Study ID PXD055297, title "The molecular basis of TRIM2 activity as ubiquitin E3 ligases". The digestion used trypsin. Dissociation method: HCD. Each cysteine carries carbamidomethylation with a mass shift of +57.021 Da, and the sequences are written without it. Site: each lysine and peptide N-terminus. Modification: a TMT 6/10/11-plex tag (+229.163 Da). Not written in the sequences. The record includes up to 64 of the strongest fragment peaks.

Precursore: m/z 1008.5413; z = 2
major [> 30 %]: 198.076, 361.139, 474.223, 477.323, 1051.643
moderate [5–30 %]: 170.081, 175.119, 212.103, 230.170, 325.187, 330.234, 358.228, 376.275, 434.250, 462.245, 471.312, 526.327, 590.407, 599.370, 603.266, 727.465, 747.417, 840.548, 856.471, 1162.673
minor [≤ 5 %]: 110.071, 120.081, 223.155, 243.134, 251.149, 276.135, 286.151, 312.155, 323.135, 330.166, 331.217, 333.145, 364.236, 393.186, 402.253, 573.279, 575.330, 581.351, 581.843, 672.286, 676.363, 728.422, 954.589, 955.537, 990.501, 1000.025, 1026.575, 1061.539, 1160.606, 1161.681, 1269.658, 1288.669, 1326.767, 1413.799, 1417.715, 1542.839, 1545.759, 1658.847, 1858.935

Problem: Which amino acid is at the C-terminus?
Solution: Arginine, written R.

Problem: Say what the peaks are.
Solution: 230.170: tag ion, 358.228: b1, 747.417: y6, 856.471: b5, 330.234: a1, 175.119: y1, 471.312: b2, 599.370: b3, 955.537: b6, 1061.539: y9, 1658.847: y14, 1269.658: b9, 1000.025: precursor-NH3(2+), 1545.759: y13, 1288.669: y11, 1417.715: y12, 1026.575: b7, 286.151: y2-NH3, 1160.606: y10, 990.501: y8

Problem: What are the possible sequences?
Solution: QLQEQVAQDLMSLQR
Estimated confidence: 99%

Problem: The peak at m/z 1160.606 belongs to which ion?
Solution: The ion y10 gives the peak at m/z 1160.606; it corresponds to the last 10 residues (VAQDLMSLQR), charge 1+.

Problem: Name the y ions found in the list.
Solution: y1, y6, y8, y9, y10, y11, y12, y13 and y14.